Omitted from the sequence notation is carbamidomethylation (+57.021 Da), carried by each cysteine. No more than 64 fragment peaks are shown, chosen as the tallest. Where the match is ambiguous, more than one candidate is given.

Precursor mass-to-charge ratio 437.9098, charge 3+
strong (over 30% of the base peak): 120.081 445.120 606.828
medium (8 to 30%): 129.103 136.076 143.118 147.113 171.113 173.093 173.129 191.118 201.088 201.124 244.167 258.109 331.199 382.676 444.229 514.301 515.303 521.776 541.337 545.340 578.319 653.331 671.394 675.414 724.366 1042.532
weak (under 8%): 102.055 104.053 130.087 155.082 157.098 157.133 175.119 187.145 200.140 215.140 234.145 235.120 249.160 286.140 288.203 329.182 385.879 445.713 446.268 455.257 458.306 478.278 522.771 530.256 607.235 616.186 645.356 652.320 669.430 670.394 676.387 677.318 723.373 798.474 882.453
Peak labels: imm(E) = 102.055 | a2 = 129.103 | y1-NH3 = 130.087 | y1 = 147.113 | b2 = 157.098 | y2 = 234.145 | internal-GLD = 286.140 | y3 = 331.199 | y10^3+ = 385.879 | y8-H2O^2+ = 455.257 | y9^2+ = 521.776 | y5 = 541.337 | y10^2+ = 578.319 | y11^2+ = 606.828 | y6 = 669.430 | y7 = 798.474
Likeliest peptide: VGLDEEKPLPSK
Confidence: very strong
Elemental formula: C58H98N14O20 | Intensity explained: 34% | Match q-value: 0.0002 | Observed mass: 1310.708 Da

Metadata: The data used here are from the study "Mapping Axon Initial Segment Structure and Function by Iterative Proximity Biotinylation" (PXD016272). Organism of origin: Rattus norvegicus. Conditions of this sample: strain: Sprague-Dawley; material: primary hippocampal neurons; extract: streptavidin pull-down of biotinylated proteins. Peptides were generated by digestion with trypsin. Precursor fragmentation: HCD.